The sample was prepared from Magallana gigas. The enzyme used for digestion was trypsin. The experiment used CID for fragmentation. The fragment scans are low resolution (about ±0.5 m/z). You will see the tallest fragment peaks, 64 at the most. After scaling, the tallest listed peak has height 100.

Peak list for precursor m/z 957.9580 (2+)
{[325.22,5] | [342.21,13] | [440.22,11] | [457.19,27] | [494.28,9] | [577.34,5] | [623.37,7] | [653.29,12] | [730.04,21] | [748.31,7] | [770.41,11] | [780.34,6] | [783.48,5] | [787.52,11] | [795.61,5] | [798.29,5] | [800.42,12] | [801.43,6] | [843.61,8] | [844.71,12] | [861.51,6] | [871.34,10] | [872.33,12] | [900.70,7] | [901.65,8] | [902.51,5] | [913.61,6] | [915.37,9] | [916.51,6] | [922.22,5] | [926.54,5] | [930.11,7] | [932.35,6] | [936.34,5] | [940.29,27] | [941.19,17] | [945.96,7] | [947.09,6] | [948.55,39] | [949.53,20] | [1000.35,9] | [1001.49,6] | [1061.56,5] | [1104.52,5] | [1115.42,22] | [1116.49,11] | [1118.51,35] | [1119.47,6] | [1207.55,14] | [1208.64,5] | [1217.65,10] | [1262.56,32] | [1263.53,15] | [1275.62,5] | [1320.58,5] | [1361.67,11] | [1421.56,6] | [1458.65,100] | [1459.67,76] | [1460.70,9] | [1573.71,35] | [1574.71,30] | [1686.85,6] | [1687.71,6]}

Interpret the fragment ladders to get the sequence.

Precursor m/z = 957.9580, charge = 2+, neutral mass = 1913.901 Da.

y ions read from the C-terminal end; the starting point is water plus a proton (19.018):
y 494.28: +475.26 = unidentified residues
y 623.37: +129.09 = E
y 770.41: +147.04 = F
y 871.34: +100.93 = T
y 1000.35: +129.01 = E
y 1115.42: +115.07 = D
y 1262.56: +147.14 = F
y 1361.67: +99.11 = V
y 1458.65: +96.98 = P
y 1573.71: +115.06 = D
y 1686.85: +113.14 = L/I
From the last y ion to the whole peptide (MH+): 228.06 = a gap (could be D + L/I, or E + V, or M + P, or N + N, in either order)

The b series goes from the N-terminus, and its starting value is a proton (1.007):
b 342.21: +341.20 = unidentified residues
b 457.19: +114.98 = D
b 653.29: +196.10 = a gap (could be P + V, in either order)
b 800.42: +147.13 = F
b 915.37: +114.95 = D
b 1421.56: +506.19 = unidentified residues
Beyond the last b ion, up to the whole peptide (MH+, less water): 475.34 = unidentified residues

What the steps support is {228.06}LDPVFDETFE{475.26}; they leave the rest open. L = Leu or Ile.

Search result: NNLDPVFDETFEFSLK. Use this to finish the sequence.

- NN: calculated 228.086, observed 228.06
- FSLK: calculated 475.279, observed 475.26
Whole peptide: calculated 1913.905 Da, measured 1913.901.

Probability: 0.99
Fragment assignments: {"b3-NH3": 325.22, "b3": 342.21, "b4-NH3": 440.22, "b4": 457.19, "y4": 494.28, "y5": 623.37, "b6": 653.29, "y12²⁺": 730.04, "y6": 770.41, "b7-NH3": 783.48, "y13²⁺": 787.52, "b7": 800.42, "b7 iso1": 801.43, "y7": 871.34, "b8": 915.37, "b8 iso1": 916.51, "precursor-H2O²⁺": 948.55, "y8": 1000.35, "y8 iso1": 1001.49, "y9": 1115.42, "y9 iso1": 1116.49, "y10": 1262.56, "y10 iso1": 1263.53, "b11-NH3": 1275.62, "y11": 1361.67, "b12": 1421.56, "y12": 1458.65, "y12 iso1": 1459.67, "y13": 1573.71, "y13 iso1": 1574.71, "y14": 1686.85, "y14 iso1": 1687.71}